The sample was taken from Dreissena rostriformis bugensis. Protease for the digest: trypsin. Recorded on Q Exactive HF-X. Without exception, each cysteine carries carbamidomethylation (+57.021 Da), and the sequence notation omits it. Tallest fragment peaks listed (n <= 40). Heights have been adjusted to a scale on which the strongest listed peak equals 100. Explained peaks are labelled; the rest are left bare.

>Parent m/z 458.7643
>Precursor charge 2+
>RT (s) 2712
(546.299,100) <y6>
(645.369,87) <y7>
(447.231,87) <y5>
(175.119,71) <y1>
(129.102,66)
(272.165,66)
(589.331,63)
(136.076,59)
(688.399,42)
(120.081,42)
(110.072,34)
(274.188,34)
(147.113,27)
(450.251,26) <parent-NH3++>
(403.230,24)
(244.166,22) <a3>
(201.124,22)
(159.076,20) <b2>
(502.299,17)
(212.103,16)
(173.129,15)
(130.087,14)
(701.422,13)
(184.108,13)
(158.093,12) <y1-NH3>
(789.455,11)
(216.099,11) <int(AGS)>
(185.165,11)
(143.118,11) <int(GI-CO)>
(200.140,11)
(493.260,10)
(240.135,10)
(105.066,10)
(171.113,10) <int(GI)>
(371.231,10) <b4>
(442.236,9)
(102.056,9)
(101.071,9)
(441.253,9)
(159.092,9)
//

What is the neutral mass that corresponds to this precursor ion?
Using (m/z − 1.00728) × 2, the mass is 915.514 Da.

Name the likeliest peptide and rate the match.
TGIVVGAGSR
Assignment confidence: 99%
Alternative assignments: none found

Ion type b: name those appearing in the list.
b2 and b4.

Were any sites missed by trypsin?
No.

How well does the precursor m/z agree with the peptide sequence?
Calculation gives m/z 458.7642, hence an error of +0.3 ppm.